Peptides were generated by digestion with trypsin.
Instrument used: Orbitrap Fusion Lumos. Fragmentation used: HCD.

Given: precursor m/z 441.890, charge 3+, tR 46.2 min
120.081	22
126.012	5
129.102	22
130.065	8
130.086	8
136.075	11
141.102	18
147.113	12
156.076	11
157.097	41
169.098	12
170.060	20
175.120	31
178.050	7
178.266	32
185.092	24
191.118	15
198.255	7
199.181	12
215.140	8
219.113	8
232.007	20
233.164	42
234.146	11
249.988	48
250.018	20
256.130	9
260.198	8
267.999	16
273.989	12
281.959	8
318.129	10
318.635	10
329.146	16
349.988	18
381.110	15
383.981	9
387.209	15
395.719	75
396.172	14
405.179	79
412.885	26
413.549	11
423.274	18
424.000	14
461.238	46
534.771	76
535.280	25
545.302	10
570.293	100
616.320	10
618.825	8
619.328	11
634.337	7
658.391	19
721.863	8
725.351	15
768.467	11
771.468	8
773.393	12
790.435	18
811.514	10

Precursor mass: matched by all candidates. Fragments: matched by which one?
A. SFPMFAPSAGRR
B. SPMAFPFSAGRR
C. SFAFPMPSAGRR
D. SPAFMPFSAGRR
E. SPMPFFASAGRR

D, that is, SPAFMPFSAGRR. Counting the matched b and y ions gives 2 for A, 6 for B, 2 for C, 9 for D and 4 for E.

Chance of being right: 99%
What each peak is:
120.08,Imm-F
157.10,a2
175.12,y1
185.09,b2
256.13,b3
387.21,y7-NH3²⁺
395.72,y7²⁺
412.89,y11³⁺
461.24,y8²⁺
534.77,y9²⁺
570.29,y10²⁺
616.32,internal PFSAGR
618.83,y11²⁺
619.33,y11²⁺ M+1
773.39,y7-NH3
790.44,y7